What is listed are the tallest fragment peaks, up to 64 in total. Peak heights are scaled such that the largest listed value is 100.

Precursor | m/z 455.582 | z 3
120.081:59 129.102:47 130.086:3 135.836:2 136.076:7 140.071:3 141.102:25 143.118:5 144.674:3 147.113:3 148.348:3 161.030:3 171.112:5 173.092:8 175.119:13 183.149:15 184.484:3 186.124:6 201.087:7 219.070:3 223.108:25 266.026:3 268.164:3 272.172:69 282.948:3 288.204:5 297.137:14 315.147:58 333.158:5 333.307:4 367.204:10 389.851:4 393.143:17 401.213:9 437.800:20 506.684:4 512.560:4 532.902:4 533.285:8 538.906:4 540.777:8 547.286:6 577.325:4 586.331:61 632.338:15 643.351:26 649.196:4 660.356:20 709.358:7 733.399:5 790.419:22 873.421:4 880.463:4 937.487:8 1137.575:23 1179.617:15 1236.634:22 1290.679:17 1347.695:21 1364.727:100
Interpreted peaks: y1 (175.119), y2 (272.172), y3 (401.213), y5 (586.331), y6 (733.399), y6^2 (367.204), y7 (880.463), y9^2 (540.777), y10 (1179.617), b5 (632.338), b9^2 (547.286), b2-NH3 (268.164), p (1364.727), F immonium (120.081)
Candidate: K(+57.02)VAEFFGKEPR 0.55; else (+57.02)-KVAEFFGKEPR 0.15
Precursor neutral mass: 1363.724 Da

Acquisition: Proteins were proteolysed with trypsin. Which instrument? Orbitrap Fusion Lumos. Fragment peaks have been charge-reduced to 1+ wherever their charge could be determined.